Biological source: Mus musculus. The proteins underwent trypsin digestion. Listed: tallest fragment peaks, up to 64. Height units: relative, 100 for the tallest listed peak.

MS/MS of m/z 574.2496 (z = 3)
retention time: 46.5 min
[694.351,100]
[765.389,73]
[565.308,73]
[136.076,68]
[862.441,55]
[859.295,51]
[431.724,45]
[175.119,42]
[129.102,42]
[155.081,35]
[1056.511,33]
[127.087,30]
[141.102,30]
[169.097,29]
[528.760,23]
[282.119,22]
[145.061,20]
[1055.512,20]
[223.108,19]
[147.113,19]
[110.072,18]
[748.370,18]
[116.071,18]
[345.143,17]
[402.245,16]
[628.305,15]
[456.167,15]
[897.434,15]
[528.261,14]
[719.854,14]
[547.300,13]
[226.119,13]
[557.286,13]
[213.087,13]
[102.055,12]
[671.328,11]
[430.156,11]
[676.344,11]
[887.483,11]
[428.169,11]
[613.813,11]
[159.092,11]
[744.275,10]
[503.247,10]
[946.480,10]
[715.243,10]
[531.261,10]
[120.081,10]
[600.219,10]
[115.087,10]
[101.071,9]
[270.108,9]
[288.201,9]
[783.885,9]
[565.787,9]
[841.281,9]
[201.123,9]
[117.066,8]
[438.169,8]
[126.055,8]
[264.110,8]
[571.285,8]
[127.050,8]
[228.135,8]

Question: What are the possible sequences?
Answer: GSHC(pam)SGSGDPAEYNLR [highly likely, 90%]

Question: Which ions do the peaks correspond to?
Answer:
694.351 → y(5)
765.389 → y(6)
565.308 → y(4)
136.076 → imm Y
862.441 → y(7)
859.295 → b(9)
431.724 → y(7)++
175.119 → y(1)
141.102 → internal-PA-CO
169.097 → internal-PA
282.119 → b(3)
145.061 → b(2)
110.072 → imm H
402.245 → y(3)
456.167 → b(4)
547.300 → y(4)-H2O
213.087 → internal-DP
102.055 → imm E
430.156 → b(9)++
676.344 → y(5)-H2O
428.169 → a(4)
744.275 → b(8)
600.219 → b(6)
270.108 → internal-GDP
288.201 → y(2)
841.281 → b(9)-H2O
117.066 → a(2)
264.110 → b(3)-H2O
127.050 → b(2)-H2O
228.135 → internal-NL

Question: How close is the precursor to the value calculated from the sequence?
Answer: By calculation the m/z is 574.2496, which means an error of -0.1 ppm.

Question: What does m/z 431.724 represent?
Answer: m/z 431.724: y(7)++, the last 7 residues (PAEYNLR), charge 2+.

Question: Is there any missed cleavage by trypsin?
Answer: The peptide contains none.